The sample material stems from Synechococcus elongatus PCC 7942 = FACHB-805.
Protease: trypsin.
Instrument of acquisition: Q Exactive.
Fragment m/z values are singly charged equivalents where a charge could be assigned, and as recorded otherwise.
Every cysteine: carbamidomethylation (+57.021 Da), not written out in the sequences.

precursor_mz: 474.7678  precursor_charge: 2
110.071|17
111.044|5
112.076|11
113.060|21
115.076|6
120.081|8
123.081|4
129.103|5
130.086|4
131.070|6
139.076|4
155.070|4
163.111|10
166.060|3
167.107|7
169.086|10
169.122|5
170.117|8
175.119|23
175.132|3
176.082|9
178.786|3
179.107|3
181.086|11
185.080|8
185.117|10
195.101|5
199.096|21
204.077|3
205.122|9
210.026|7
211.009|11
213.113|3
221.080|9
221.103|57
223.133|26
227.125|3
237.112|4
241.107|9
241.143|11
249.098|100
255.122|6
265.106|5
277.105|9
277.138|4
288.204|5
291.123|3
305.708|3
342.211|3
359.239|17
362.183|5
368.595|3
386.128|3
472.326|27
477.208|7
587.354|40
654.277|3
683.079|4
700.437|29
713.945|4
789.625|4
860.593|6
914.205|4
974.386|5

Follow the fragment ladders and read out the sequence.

Precursor: m/z 474.7678; charge: 2+; neutral mass: 947.521 Da.

y ladder (C-terminus first), start = water + proton (19.018):
y1 175.119: +156.101 = R
y2 288.204: +113.085 = L/I
y3 359.239: +71.035 = A
y4 472.326: +113.087 = L/I
y5 587.354: +115.028 = D
y6 700.437: +113.083 = L/I
From the last y ion to the whole peptide (MH+): 248.09 = a mass that would fit M(+15.99) + T

b ladder (N-terminus first), start = proton (1.007):
b2 249.098: +248.091 = a mass that would fit M(+15.99) + T
b3 362.183: +113.085 = L/I
b4 477.208: +115.025 = D

Reading, N- to C-terminus: <gap 248.091>LDLALR (unresolved stretches are given as masses). L is written for L/I.

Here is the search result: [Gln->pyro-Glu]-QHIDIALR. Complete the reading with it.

[Gln->pyro-Glu]-QH accounts for the 248.091 gap (calc. 248.091).
Peptide mass: 947.519 Da (calculated).

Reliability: almost certain, 99%
Marked peaks: 110.071 = imm(H); 175.119 = y1; 221.103 = a2; 249.098 = b2; 288.204 = y2; 342.211 = y3-NH3; 359.239 = y3; 362.183 = b3; 472.326 = y4; 477.208 = b4; 587.354 = y5; 700.437 = y6